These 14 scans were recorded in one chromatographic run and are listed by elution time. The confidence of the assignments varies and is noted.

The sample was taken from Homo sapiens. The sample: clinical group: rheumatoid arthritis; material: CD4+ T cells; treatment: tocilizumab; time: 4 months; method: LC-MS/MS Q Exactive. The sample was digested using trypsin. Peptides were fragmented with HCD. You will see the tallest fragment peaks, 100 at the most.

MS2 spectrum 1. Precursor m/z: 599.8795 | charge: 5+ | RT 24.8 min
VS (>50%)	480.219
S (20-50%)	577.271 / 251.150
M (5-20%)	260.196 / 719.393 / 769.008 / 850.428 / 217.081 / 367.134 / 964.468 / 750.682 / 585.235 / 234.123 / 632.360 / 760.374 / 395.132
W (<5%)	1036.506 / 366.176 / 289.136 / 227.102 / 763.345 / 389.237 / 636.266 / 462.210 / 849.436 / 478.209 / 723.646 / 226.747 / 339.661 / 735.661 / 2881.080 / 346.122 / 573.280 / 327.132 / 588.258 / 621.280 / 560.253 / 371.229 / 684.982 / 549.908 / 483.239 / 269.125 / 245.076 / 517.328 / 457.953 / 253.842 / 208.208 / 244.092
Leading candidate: LHDNPLTDENKEHEADTANMSDKELK as its M+1 isotope
Assignment confidence: 0.85
Competing matches: something else - 0.15
Backbone bonds with an ion: 12 of 25
Residues the ladder does not order: L1-H2, T7-A18, L25-K26
Fragment ions: b4 (480.219), b5 (577.271), b2 (251.150), y2 (260.196), y6 (719.393), y20^3+ (769.008), y7 (850.428), internal TD (217.081), internal HDN (367.134), y8 (964.468), y5 (632.360), b3 (366.176), b5^2+ (289.136), b13-H2O^2+ (763.345), y3 (389.237), b4-H2O (462.210), internal TDE (346.122), b5-NH3 (560.253), y3-H2O (371.229), internal DE (245.076), y4 (517.328), internal EN (244.092)

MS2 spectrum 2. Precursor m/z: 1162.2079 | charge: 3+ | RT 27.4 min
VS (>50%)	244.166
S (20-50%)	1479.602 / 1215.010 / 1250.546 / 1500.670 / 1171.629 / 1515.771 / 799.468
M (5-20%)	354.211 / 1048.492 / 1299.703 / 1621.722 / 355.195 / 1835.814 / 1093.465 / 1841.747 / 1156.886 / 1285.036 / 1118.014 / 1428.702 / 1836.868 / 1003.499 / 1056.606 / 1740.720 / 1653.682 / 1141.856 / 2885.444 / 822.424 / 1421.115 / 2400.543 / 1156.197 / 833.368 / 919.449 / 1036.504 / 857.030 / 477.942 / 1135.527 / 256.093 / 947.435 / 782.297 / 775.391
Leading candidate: SSLRETTGSESDGGDSSSTKSEGAN(deam)GTVATAAIQPK
Assignment confidence: 0.90
Competing matches: none
Backbone bonds with an ion: 16 of 35
Residues the ladder does not order: S1-T7, G8-S9, G13-D15, S21-E22, G23-A24, G26-V28, A29-A32, I33-Q34, P35-K36
Fragment ions: y2 (244.166), b15 (1479.602), b25^2+ (1215.010), b12 (1250.546), b32^2+ (1500.670), y12 (1171.629), y16 (1515.771), y8 (799.468), y3-H2O (354.211), b10 (1048.492), y14 (1299.703), y3-NH3 (355.195), b22^2+ (1093.465), b19 (1841.747), b27-H2O^2+ (1285.036), y21^2+ (1003.499), y11 (1056.606), b18 (1740.720), b17 (1653.682), y17^2+ (822.424), b30-NH3^2+ (1421.115), parent-H2O^3+ (1156.197), b9 (919.449), b11 (1135.527), b7 (775.391)

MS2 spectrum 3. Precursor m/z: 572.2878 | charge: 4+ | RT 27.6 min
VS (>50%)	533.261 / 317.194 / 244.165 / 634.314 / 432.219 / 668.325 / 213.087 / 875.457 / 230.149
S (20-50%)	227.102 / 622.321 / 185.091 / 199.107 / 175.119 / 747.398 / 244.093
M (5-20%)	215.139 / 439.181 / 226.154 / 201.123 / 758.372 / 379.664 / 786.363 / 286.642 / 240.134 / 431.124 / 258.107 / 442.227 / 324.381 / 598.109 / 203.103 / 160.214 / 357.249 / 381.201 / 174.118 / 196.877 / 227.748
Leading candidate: TKPDPEVEEQEKQLTTDAAR as its M+1 isotope
Assignment confidence: 0.90
Competing matches: none
Backbone bonds with an ion: 10 of 19
Residues the ladder does not order: T1-K2, P3-D4, P5-E6, V7-K12
Fragment ions: y5 (533.261), y3 (317.194), y6 (634.314), y4 (432.219), b6 (668.325), internal PD (213.087), y8 (875.457), b2 (230.149), internal PE (227.102), y11-NH3^2+ (622.321), internal PD-CO (185.091), internal PE-CO (199.107), y1 (175.119), y7 (747.398), internal LT (215.139), internal PDPE (439.181), internal KP (226.154), internal EQ (258.107), b4 (442.227), internal TT (203.103)

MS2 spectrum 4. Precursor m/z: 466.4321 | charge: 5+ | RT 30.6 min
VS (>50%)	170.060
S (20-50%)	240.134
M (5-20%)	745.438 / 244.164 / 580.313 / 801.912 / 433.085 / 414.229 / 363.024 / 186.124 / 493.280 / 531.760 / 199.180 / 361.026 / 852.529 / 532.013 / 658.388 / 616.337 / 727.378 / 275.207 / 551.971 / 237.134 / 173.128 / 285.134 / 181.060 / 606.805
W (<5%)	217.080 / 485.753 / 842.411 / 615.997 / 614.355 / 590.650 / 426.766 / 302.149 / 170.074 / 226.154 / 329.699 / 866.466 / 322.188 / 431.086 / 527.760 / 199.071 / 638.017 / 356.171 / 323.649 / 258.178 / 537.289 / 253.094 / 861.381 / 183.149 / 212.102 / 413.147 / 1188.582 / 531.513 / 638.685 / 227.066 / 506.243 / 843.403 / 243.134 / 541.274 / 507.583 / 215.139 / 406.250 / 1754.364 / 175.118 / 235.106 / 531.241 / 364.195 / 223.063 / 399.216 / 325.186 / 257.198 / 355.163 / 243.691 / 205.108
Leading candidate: WQDEDGKKQLEKDFSSMKK as its M+1 isotope
Assignment confidence: 0.90
Competing matches: none
Backbone bonds with an ion: 8 of 18
Residues the ladder does not order: W1-D5, G6-E11
Fragment ions: y5 (580.313), y4 (493.280), y6 (727.378), y2 (275.207), y14^3+ (551.971), y8^2+ (485.753), y7 (842.411), y2-NH3 (258.178), b3-NH3 (413.147), y6^3+ (243.134), y9-H2O^2+ (541.274), y3 (406.250), y6^2+ (364.195), y2-H2O (257.198)

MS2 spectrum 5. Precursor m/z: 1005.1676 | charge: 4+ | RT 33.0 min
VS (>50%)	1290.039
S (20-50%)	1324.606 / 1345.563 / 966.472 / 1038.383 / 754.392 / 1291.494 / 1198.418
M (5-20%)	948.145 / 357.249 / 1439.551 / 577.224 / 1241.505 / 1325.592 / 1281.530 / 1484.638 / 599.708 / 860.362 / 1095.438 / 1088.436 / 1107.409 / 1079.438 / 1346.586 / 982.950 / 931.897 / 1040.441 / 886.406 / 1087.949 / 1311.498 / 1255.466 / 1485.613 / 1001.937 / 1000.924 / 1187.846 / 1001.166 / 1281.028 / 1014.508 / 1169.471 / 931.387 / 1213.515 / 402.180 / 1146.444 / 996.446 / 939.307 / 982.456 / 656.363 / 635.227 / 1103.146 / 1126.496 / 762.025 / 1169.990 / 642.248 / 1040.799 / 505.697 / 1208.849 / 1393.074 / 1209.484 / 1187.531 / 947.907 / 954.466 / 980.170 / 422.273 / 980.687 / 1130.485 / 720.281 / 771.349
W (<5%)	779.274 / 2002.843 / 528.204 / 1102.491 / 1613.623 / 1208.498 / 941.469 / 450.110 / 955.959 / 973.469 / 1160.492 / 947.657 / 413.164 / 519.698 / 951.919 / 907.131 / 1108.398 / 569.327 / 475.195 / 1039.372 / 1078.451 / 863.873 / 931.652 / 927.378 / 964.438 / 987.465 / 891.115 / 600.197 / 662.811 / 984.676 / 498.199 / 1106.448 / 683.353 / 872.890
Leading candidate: GKC(cam)EC(cam)GSC(cam)VC(cam)IQPGSYGDTC(cam)EKC(cam)PTC(cam)PDAC(cam)TFKK
Assignment confidence: 0.90
Competing matches: none
Backbone bonds with an ion: 19 of 33
Residues the ladder does not order: G1-E4, G6-S7, G14-S15, G17-D18, T19-K22, P24-T25, P27-D28, C30-T31, F32-K34
Fragment ions: y22^2+ (1290.039), y11 (1324.606), y23-NH3^2+ (1345.563), y8 (966.472), b9 (1038.383), y6 (754.392), b10 (1198.418), b12 (1439.551), internal PGSYGD (577.224), y21^2+ (1241.505), y22-NH3^2+ (1281.530), y12 (1484.638), b10^2+ (599.708), y22^3+ (860.362), y18-NH3^2+ (1079.438), y18^2+ (1087.949), b11 (1311.498), y16^2+ (1001.937), y22-H2O^2+ (1281.028), y19^2+ (1169.471), internal C(cam)IQ (402.180), b8 (939.307), b5 (635.227), y9 (1126.496), y3 (422.273), b12^2+ (720.281), b7 (779.274), y16 (2002.843), internal C(cam)EC(cam) (450.110), y19-H2O^2+ (1160.492), b9^2+ (519.698), b4 (475.195), y11^2+ (662.811), y5 (683.353)

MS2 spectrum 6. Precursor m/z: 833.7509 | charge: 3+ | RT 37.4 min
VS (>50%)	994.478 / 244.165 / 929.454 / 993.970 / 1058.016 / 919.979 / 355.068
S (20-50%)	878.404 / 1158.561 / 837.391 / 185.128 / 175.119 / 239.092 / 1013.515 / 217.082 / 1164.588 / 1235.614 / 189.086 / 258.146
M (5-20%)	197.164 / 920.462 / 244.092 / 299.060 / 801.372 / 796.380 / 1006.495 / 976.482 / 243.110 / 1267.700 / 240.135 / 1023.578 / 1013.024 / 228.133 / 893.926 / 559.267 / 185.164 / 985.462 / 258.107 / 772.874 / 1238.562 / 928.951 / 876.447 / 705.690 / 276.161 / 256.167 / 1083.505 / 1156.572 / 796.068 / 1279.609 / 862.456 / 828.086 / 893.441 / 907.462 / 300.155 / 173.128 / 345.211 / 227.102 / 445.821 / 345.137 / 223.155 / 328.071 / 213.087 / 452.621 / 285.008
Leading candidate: LAAEKEALEQVAEEGRQQNETR
Assignment confidence: 0.90
Competing matches: none
Backbone bonds with an ion: 10 of 21
Residues the ladder does not order: L1-A2, Q10-E13, E14-T21
Fragment ions: y17^2+ isotope (994.478), y16^2+ (929.454), y17^2+ (993.970), y18^2+ (1058.016), y14^2+ (837.391), b2 (185.128), y1 (175.119), y16-H2O^2+ (920.462), y15^2+ (893.926), y9^2+ (559.267), y17-NH3^2+ (985.462), y13^2+ (772.874), b3 (256.167), parent-NH3^3+ (828.086), internal VAE (300.155), internal NET (345.137)

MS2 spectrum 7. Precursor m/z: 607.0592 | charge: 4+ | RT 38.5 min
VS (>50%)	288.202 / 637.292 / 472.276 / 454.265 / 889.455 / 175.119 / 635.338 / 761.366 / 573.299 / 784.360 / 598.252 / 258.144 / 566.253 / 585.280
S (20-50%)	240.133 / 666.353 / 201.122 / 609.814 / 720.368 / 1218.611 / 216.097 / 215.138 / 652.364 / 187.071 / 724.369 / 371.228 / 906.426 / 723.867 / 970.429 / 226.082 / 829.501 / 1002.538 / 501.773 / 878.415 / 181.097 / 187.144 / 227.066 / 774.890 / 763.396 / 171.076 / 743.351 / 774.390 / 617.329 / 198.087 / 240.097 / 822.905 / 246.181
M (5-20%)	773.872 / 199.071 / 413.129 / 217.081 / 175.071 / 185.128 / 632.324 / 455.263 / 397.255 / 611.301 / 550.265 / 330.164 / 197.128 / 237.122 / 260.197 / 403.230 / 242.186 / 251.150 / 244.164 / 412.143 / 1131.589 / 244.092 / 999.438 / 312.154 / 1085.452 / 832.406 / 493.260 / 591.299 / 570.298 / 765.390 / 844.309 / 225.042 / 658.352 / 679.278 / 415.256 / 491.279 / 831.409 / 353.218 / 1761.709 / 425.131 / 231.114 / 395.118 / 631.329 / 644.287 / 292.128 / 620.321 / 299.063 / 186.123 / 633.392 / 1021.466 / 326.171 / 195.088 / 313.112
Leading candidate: KELTYQNTDLSEIKEEEQVK as its M+1 isotope
Assignment confidence: 0.90
Competing matches: none
Backbone bonds with an ion: 15 of 19
Residues the ladder does not order: K1-E2, E16-Q18, V19-K20
Fragment ions: b4 (472.276), b4-H2O (454.265), y7 (889.455), b5 (635.338), y6 (761.366), b2 (258.144), b2-H2O (240.133), y11^2+ (666.353), y10^2+ (609.814), y10 (1218.611), y12^2+ isotope (724.369), b3 (371.228), y12^2+ (723.867), y8 (1002.538), y8^2+ (501.773), y13^2+ isotope (774.890), b6 (763.396), y6-H2O (743.351), y13^2+ (774.390), b5-H2O (617.329), y14-NH3^2+ (822.905), y2 (246.181), y5 (632.324), internal TDL (330.164), y9 (1131.589), internal TDL-H2O (312.154), y8-NH3^2+ (493.260), y13-H2O^2+ (765.390), y14^2+ (831.409), b3-H2O (353.218)

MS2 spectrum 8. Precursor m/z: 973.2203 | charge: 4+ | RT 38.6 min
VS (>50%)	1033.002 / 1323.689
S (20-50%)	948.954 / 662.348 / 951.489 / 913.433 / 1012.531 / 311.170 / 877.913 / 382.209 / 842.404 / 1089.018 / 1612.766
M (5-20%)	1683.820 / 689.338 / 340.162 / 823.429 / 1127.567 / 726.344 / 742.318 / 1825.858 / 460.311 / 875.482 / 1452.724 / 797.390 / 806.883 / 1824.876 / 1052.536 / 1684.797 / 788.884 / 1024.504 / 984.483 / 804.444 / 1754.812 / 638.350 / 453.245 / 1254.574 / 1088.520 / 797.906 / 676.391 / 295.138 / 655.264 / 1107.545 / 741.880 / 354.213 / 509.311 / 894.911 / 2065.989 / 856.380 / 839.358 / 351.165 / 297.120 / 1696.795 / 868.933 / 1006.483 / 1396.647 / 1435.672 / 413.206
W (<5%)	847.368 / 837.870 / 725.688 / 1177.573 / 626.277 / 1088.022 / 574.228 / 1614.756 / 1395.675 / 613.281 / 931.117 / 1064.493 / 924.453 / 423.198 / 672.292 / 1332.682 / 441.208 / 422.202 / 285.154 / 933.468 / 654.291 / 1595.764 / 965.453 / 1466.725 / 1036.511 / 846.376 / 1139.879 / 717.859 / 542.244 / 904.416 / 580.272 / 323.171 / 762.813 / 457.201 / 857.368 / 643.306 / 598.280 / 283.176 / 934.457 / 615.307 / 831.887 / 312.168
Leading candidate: GSSPQNTTTPKPSVEGQQPAAAAAC(cam)EPVDHAQSESILK as its M+1 isotope
Assignment confidence: 0.90
Competing matches: none
Backbone bonds with an ion: 19 of 37
Residues the ladder does not order: G1-Q5, N6-T7, T8-K11, P12-Q17, P27-V28, S33-E34, S35-K38
Fragment ions: y20^2+ (1033.002), y12 (1323.689), y18^2+ (948.954), y12^2+ (662.348), y17^2+ (913.433), y9 (1012.531), internal PAAA (311.170), y16^2+ (877.913), internal PAAAA (382.209), y15^2+ (842.404), y21-NH3^2+ isotope (1089.018), y14 (1612.766), y15 (1683.820), internal PQN (340.162), y10 (1127.567), y17 (1825.858), y4 (460.311), y8 (875.482), y13 (1452.724), y14^2+ (806.883), b18 (1824.876), y20-NH3^2+ (1024.504), y19^2+ (984.483), y7 (804.444), y16 (1754.812), internal PKPSVE (638.350), internal PAAAAA (453.245), y21-NH3^2+ (1088.520), y6 (676.391), b7-NH3 (655.264), b9-H2O (856.380), b17 (1696.795), y16-H2O^2+ (868.933), y21-H2O^2+ (1088.022), y27^2+ (1395.675), internal VDHA (423.198), b7 (672.292), internal PQNT (441.208), internal AAAA (285.154), b7-H2O (654.291), y14-NH3 (1595.764), y13-H2O^2+ (717.859), b18-NH3^2+ (904.416), b5 (457.201), b9-NH3 (857.368), internal PQNTTT (643.306), internal PSVEGQ (598.280)

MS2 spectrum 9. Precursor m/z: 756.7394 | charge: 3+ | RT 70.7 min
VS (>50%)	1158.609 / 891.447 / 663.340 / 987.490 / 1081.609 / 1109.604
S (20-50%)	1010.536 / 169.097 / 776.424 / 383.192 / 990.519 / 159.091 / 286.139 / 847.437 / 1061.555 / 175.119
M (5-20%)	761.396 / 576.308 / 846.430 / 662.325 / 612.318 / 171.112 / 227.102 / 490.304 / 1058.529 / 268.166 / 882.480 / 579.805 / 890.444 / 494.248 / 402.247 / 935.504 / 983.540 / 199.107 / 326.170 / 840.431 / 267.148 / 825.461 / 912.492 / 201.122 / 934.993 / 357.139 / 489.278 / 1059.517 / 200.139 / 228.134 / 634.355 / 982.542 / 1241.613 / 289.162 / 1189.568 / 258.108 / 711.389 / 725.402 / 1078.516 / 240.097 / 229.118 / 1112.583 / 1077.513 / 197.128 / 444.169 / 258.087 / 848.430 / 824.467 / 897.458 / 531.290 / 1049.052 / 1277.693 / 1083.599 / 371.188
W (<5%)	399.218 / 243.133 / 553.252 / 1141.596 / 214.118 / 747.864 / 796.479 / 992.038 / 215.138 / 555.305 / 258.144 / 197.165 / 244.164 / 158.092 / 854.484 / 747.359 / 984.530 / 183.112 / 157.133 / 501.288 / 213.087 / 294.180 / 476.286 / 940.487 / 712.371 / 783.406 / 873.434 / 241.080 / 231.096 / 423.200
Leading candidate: GLDLGGRGGVQVPAVDISSSLGGR as its M+1 isotope
Assignment confidence: 0.90
Competing matches: none
Backbone bonds with an ion: 17 of 23
Residues the ladder does not order: G1-L2, G5-G9
Fragment ions: y12 (1158.609), y9 (891.447), y7 (663.340), a12 (1081.609), b12 (1109.604), b11 (1010.536), internal PA (169.097), y8 (776.424), internal PAVD (383.192), y10 (990.519), b3 (286.139), y11 (1061.555), y1 (175.119), y6 (576.308), b2 (171.112), internal VPA (268.166), b10 (882.480), y12^2+ (579.805), y4 (402.247), internal IS (201.122), y20^2+ (934.993), y5 (489.278), internal VQ-CO (200.139), internal VQ (228.134), y21-H2O^2+ (982.542), y3 (289.162), internal LD (229.118), internal VP (197.128), y22^2+ (1049.052), b14 (1277.693), internal GGV (214.118), b12^2+ (555.305), a3 (258.144), y1-NH3 (158.092), a10 (854.484), internal IS-H2O (183.112), b9 (783.406), y9-H2O (873.434)

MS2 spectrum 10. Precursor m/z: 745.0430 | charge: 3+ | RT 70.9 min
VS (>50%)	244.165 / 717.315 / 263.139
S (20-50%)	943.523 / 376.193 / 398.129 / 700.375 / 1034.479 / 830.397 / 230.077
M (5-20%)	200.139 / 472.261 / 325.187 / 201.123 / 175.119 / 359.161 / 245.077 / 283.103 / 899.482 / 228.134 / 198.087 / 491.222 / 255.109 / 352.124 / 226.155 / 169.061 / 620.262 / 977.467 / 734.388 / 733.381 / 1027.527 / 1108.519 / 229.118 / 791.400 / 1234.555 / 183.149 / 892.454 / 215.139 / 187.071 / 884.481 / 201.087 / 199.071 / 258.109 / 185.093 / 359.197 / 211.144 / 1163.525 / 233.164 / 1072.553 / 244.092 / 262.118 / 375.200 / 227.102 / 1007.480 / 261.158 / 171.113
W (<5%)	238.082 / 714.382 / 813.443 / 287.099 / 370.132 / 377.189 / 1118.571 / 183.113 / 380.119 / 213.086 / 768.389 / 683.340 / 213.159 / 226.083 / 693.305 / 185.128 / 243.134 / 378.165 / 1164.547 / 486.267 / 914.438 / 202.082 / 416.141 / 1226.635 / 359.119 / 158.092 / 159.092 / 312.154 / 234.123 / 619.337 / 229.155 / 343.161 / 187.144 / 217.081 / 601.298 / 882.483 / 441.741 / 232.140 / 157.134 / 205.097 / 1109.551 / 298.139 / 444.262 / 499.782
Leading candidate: EVKNEVSLVAEGFLPEDGSGR as its M+1 isotope
Assignment confidence: 0.90
Competing matches: none
Backbone bonds with an ion: 13 of 20
Residues the ladder does not order: E1-V2, K3-L8, G18-S19
Fragment ions: y7 (717.315), y4 (376.193), y10 (1034.479), y8 (830.397), a2 (201.123), y1 (175.119), y7^2+ (359.161), b8 (899.482), y5 (491.222), y6 (620.262), y9 (977.467), b2 (229.118), internal AEG (258.109), y11 (1163.525), b7-H2O (768.389), internal GSG (202.082), y1-NH3 (158.092), internal NEV (343.161), y2 (232.140), b9^2+ (499.782)

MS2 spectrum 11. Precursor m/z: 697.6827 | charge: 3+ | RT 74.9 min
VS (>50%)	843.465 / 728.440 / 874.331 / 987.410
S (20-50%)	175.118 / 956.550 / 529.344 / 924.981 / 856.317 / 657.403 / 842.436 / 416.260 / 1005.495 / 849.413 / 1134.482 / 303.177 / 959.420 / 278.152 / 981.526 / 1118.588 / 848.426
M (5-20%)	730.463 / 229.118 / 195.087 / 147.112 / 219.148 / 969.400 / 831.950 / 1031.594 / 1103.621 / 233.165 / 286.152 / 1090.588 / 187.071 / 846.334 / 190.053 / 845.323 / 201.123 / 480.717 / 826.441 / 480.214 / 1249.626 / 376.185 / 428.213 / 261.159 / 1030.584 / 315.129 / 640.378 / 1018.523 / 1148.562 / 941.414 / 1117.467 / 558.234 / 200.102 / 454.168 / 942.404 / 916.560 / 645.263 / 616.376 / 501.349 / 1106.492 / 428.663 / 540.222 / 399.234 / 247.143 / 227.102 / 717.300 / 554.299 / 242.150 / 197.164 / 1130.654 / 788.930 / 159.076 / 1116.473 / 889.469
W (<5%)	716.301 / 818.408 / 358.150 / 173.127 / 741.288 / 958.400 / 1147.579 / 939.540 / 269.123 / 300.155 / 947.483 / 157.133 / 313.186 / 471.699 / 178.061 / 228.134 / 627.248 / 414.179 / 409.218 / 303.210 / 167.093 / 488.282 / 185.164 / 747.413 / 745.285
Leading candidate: EGSFHSNDLFLDAQLLQR as its M+1 isotope
Assignment confidence: 0.90
Competing matches: none
Backbone bonds with an ion: 13 of 17
Residues the ladder does not order: E1-G2, S3-H5, N7-D8
Fragment ions: y7 (843.465), y6 (728.440), b8 (874.331), b9 (987.410), y1 (175.118), y8 (956.550), y4 (529.344), b8-H2O (856.317), y5 (657.403), y3 (416.260), b10 (1134.482), y2 (303.177), a9 (959.420), internal DL (229.118), b9-H2O (969.400), y9 (1103.621), internal LF-CO (233.165), y2-NH3 (286.152), b2 (187.071), a8 (846.334), internal DL-CO (201.123), y7-NH3 (826.441), internal DLF (376.185), internal LDAQ (428.213), internal LF (261.159), internal DAQ (315.129), y5-NH3 (640.378), b10-H2O isotope (1117.467), b5 (558.234), internal AQ (200.102), internal HSND (454.168), b6 (645.263), a10 (1106.492), b8-H2O^2+ (428.663), b5-H2O (540.222), y3-NH3 (399.234), internal QL (242.150), a2 (159.076), b10-H2O (1116.473), b7-H2O (741.288), internal LDA (300.155), internal AQL (313.186), b6-H2O (627.248)

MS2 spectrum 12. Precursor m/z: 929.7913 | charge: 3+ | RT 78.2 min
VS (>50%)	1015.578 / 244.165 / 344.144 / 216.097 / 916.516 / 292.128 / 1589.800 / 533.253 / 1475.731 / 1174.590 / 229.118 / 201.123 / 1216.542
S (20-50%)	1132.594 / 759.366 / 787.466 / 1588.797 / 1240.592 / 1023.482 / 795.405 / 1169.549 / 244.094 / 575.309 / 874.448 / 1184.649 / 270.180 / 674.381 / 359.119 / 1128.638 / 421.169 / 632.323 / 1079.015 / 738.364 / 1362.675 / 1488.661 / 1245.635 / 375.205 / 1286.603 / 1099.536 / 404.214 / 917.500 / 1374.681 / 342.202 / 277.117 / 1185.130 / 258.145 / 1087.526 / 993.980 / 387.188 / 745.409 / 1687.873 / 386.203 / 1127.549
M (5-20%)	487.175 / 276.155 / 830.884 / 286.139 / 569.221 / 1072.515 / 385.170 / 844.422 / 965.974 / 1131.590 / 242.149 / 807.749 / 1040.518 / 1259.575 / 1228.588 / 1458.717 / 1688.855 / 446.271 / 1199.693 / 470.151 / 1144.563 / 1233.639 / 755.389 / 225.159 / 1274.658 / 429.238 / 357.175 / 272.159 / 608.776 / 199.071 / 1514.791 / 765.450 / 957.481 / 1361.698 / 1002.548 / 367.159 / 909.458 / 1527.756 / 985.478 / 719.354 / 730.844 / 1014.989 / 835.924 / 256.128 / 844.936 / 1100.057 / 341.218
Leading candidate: GVLDDLQDNEVLTENEKELVEQEK as its M+1 isotope
Assignment confidence: 0.90
Competing matches: none
Backbone bonds with an ion: 17 of 23
Residues the ladder does not order: G1-L3, D4-L6, N9-E10, E23-K24
Fragment ions: internal LDD (344.144), y13 isotope (1589.800), y4 (533.253), y12 (1475.731), y9 isotope (1132.594), y13 (1588.797), y17^2+ (1023.482), y7 (874.448), b3 (270.180), internal DNE (359.119), y5 (632.323), y18-NH3^2+ (1079.015), y12^2+ (738.364), y10 (1245.635), y3 (404.214), y11 (1374.681), internal EVL (342.202), y2-H2O (258.145), y18^2+ (1087.526), y3-NH3 (387.188), y6 (745.409), y14 (1687.873), y3-H2O (386.203), b20^2+ (1127.549), internal QDNE (487.175), y2 (276.155), y16^2+ (965.974), y9 (1131.590), y10-NH3 (1228.588), internal DLQ (357.175), y16-NH3^2+ (957.481), y8 (1002.548), y17-NH3^2+ (1014.989), y14-NH3^2+ (835.924)

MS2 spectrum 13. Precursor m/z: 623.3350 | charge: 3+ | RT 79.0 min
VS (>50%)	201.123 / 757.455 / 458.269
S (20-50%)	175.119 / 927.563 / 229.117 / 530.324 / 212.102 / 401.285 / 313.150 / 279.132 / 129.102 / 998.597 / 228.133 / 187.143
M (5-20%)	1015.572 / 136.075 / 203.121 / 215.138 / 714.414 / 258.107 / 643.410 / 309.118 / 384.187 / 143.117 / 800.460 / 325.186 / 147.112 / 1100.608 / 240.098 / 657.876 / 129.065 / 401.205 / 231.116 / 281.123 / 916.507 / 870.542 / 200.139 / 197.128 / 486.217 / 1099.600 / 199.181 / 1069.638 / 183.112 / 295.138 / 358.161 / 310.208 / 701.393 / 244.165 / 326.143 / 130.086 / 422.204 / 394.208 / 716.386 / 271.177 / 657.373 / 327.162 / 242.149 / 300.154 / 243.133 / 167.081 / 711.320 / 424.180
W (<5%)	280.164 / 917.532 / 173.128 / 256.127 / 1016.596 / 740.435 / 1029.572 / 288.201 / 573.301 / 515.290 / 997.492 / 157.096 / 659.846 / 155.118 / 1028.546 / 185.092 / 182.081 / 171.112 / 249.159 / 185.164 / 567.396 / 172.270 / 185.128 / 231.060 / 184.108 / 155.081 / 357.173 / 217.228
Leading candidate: DLEQPSQAAGINLEIIR as its M+1 isotope
Assignment confidence: 0.90
Competing matches: none
Backbone bonds with an ion: 13 of 16
Residues the ladder does not order: D1-L2, P5-Q7
Fragment ions: a2 (201.123), y6 (757.455), y1 (175.119), y8 (927.563), b2 (229.117), y4 (530.324), y3 (401.285), internal QPS (313.150), y9 (998.597), y5 (643.410), internal PSQA (384.187), y7 (870.542), b4 (486.217), y10 (1069.638), internal QPS-H2O (295.138), b3 (358.161), y2-NH3 (271.177), internal AGI (242.149), y6-NH3 (740.435), y2 (288.201), internal NLE (357.173)

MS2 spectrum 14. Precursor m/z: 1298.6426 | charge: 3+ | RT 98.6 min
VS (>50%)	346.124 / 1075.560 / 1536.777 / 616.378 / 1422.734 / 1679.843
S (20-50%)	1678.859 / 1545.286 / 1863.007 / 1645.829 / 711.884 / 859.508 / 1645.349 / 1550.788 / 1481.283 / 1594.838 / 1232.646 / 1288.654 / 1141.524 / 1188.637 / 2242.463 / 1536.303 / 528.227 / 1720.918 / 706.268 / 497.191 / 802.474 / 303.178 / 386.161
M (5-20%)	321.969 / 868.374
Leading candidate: SEEMQTVQQ(deam)EQLLQETQALQQSFLSEKDSLLQR
Assignment confidence: 0.20
Competing matches: SEEMQTVQQEQLLQ(deam)ETQALQQSFLSEKDSLLQR - 0.15; SEEMQTVQQEQ(deam)LLQETQALQQSFLSEKDSLLQR - 0.15; SEEMQTVQQEQLLQETQ(deam)ALQQSFLSEKDSLLQR - 0.15; something else - 0.35
Same sequence; the site is what is uncertain.
Fragment ions under the best match: b3 (346.124), y9 (1075.560), y26-NH3^2+ (1536.777), y5 (616.378), y12 (1422.734), y14 (1678.859), y26^2+ (1545.286), y16 (1863.007), y12^2+ (711.884), y7 (859.508), y28^2+ (1645.349), y13 (1550.788), y25^2+ (1481.283), y27^2+ (1594.838), y10 (1188.637), y26-H2O^2+ (1536.303), b6 (706.268), y2 (303.178)